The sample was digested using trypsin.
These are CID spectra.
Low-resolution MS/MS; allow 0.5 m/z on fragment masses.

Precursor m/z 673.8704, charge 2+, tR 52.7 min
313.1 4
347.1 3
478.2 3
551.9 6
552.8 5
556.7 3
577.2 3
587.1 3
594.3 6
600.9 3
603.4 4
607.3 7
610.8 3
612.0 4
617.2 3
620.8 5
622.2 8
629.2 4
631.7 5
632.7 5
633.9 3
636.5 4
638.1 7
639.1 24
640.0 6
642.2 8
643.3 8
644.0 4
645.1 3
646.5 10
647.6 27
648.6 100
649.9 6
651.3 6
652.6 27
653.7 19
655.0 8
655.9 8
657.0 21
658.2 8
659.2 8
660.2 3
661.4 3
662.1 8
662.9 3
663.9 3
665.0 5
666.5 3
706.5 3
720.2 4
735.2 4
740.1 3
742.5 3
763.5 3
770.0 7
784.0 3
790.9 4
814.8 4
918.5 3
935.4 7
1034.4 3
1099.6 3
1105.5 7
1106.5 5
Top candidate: [Carbamidomethyl]-AIAVTVQEMVTK
How sure: 35%
Other contenders: none in contention
Neutral mass: 1345.726 Da
Assignments: 313.1 = b3 | 347.1 = y3 | 478.2 = y4 | 594.3 = b6-H2O | 607.3 = y5 | 735.2 = y6 | 935.4 = y8 | 1034.4 = y9 | 1099.6 = b10 | 1105.5 = y10 | 1106.5 = y10 M+1